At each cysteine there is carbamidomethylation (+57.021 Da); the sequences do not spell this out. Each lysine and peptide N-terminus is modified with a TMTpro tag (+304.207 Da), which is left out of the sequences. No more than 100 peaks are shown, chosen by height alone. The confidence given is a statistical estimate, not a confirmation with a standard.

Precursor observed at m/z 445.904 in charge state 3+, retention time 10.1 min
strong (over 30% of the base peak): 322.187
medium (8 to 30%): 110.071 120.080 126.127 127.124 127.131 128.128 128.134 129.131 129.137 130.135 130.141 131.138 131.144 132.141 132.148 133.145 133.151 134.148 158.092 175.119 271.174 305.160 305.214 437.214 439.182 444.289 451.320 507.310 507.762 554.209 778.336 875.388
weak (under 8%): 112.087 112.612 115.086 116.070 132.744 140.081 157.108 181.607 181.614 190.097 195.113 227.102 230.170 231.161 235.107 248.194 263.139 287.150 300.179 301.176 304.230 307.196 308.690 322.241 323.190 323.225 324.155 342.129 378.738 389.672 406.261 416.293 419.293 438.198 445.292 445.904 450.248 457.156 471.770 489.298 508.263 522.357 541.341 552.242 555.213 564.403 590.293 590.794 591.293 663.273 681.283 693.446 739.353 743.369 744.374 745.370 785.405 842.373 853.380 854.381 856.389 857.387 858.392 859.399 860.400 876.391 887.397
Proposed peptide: RPPEDDFR
Confidence: 0.99
Runners-up: none close
Molecular formula: C52[13C]7H91N15[15N]2O18 | Backbone bonds with an ion: 7 of 7 | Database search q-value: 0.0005 | Observed mass: 1334.690 Da | Residues the ladder does not order: none
Fragment assignments: 175.119 [y1+ +R]; 322.187 [y2+ +F]; 437.214 [y3+ +D]; 552.242 [y4+ +D]; 681.283 [y5+ +E]; 778.336 [y6+ +P]; 389.672 [y6++]; 875.388 [y7+ +P]; 438.198 [y7++]; 231.161 [b1++ +R]; 450.248 [b5++]; 507.762 [b6++ +D]; 157.108 [y1-H2O+]; 158.092 [y1-NH3+]; 305.160 [y2-NH3+]; 663.273 [y5-H2O+]; 541.341 [b2-NH3+]; 271.174 [b2-NH3++]; 445.904 [parent+++]; 195.113 [PP internal]; 227.102 [PE internal]; 324.155 [PPE internal]; 342.129 [PED internal]; 439.182 [PPED internal]; 457.156 [PEDD internal]; 554.209 [PPEDD internal]; 112.087 [immonium R-NH3]; 120.080 [immonium F]; 305.214 [intact tag]; 126.127 [reporter ion]; 127.124 [reporter ion]; 127.131 [reporter ion]; 128.128 [reporter ion]; 128.134 [reporter ion]; 129.131 [reporter ion]; 129.137 [reporter ion]; 130.135 [reporter ion]; 130.141 [reporter ion]; 131.138 [reporter ion]; 131.144 [reporter ion]; 132.141 [reporter ion]; 132.148 [reporter ion]; 133.145 [reporter ion]; 133.151 [reporter ion]; 134.148 [reporter ion]; 323.190 [y2+ 13C]; 508.263 [b6++ 13C]; 555.213 [PPEDD internal 13C]; 876.391 [y7+ 13C]

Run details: Material from Homo sapiens was analysed. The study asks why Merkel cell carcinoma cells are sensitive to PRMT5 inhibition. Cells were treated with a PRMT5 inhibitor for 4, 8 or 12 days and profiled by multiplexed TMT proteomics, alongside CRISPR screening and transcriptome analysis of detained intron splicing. Sample details: material: Merkel cell carcinoma cells. Protease used: trypsin. The instrument in this experiment was Orbitrap Eclipse; ions were fragmented by HCD.